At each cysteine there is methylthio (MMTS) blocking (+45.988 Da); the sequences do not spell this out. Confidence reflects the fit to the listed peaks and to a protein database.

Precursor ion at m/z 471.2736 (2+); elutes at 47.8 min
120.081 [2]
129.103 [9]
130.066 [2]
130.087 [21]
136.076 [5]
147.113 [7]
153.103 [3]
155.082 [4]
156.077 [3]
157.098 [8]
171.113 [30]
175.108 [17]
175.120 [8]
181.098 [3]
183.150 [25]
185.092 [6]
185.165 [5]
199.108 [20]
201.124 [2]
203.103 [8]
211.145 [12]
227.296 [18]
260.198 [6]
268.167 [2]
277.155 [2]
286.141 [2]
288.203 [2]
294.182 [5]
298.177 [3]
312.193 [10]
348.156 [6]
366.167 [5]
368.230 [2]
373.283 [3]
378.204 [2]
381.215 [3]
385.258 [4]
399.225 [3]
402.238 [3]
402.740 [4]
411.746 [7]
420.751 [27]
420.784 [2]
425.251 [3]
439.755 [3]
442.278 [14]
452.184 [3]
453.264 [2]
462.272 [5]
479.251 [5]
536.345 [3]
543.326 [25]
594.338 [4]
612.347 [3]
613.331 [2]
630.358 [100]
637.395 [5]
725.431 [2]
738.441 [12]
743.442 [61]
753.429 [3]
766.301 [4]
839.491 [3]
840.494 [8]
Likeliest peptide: TPLSTGPLR
Certainty: 0.99
PTMs: none
Chemical formula: C41H72N12O13
Monoisotopic mass: 940.5342 Da
Error: -1.6 ppm
Share of listed intensity explained: 67%
Bonds covered: 8 of 8
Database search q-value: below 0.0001
Neutral mass: 940.533 Da
Assignments:
120.081 [2] n/a
129.103 [9] n/a
130.066 [2] n/a
130.087 [21] n/a
136.076 [5] n/a
147.113 [7] n/a
153.103 [3] n/a
155.082 [4] internal GP
156.077 [3] n/a
157.098 [8] n/a
171.113 [30] a2
175.108 [17] n/a
175.120 [8] y1
181.098 [3] b2-H2O
183.150 [25] internal PL-CO
185.092 [6] n/a
185.165 [5] n/a
199.108 [20] b2
201.124 [2] internal LS
203.103 [8] n/a
211.145 [12] internal PL
227.296 [18] n/a
260.198 [6] n/a
268.167 [2] internal GPL
277.155 [2] n/a
286.141 [2] n/a
288.203 [2] y2
294.182 [5] b3-H2O
298.177 [3] internal PLS
312.193 [10] b3
348.156 [6] n/a
366.167 [5] n/a
368.230 [2] y3-NH3
373.283 [3] n/a
378.204 [2] n/a
381.215 [3] b4-H2O
385.258 [4] y3
399.225 [3] b4
402.238 [3] n/a
402.740 [4] n/a
411.746 [7] y8-H2O++
420.751 [27] y8++
420.784 [2] n/a
425.251 [3] y4-NH3
439.755 [3] n/a
442.278 [14] y4
452.184 [3] n/a
453.264 [2] n/a
462.272 [5] parent-H2O++
479.251 [5] n/a
536.345 [3] n/a
543.326 [25] y5
594.338 [4] n/a
612.347 [3] y6-H2O
613.331 [2] y6-NH3
630.358 [100] y6
637.395 [5] n/a
725.431 [2] y7-H2O
738.441 [12] n/a
743.442 [61] y7
753.429 [3] n/a
766.301 [4] n/a
839.491 [3] n/a
840.494 [8] y8

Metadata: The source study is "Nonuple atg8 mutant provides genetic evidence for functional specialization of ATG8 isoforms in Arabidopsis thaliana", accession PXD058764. Derived from Arabidopsis thaliana. The proteins were cleaved with trypsin. Fragmentation: HCD; instrument: Orbitrap Exploris 480.